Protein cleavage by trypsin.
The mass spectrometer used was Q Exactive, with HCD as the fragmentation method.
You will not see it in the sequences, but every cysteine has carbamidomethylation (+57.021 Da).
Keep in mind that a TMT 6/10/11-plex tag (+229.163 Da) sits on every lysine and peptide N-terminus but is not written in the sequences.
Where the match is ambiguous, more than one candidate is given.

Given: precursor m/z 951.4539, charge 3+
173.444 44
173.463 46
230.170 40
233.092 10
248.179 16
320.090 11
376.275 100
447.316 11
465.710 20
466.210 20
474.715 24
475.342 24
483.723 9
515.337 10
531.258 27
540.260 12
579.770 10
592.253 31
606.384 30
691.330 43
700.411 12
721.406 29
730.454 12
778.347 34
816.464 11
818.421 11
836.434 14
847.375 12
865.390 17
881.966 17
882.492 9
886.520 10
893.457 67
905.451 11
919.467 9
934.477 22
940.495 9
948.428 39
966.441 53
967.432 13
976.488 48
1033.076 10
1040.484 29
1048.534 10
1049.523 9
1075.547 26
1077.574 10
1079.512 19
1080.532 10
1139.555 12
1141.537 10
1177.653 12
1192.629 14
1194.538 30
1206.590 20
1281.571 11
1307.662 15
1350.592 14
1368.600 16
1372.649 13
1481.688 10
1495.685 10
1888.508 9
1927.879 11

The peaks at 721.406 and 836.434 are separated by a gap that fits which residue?
The gap comes to 115.028. The residue that fits is aspartate (D), residue mass 115.027.

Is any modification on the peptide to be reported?
Yes, this peptide has oxidation on M16.

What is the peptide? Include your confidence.
CSDVSSTIDSSLTMVM[Oxidation]GDDMVK - secure

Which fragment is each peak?
cleaved tag 230.17; TM internal 233.09; M[Oxidation]GD internal 320.09; y1 376.28; y2 475.34; b3 592.25; y3 606.38; b4 691.33; y4 721.41; b5 778.35; y5-H2O 818.42; y5 836.43; b6-H2O 847.38; b6 865.39; y6 893.46; b7-H2O 948.43; b7 966.44; y7-CH4SO 976.49; y7 1040.48; b8 1079.51; y8 1139.56; b9 1194.54; y9-CH4SO 1206.59; b10 1281.57; b11-H2O 1350.59; b11 1368.60; b12 1481.69

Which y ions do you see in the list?
y1, y2, y3, y4, y5, y6, y7 and y8.

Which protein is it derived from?
Glyceraldehyde-3-phosphate dehydrogenase GAPA2, chloroplastic (GAPA2, Q9LPW0), residues 351 to 372; it is shared, with other genes numbering 2.

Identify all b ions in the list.
b3, b4, b5, b6, b7, b8, b9, b10, b11 and b12.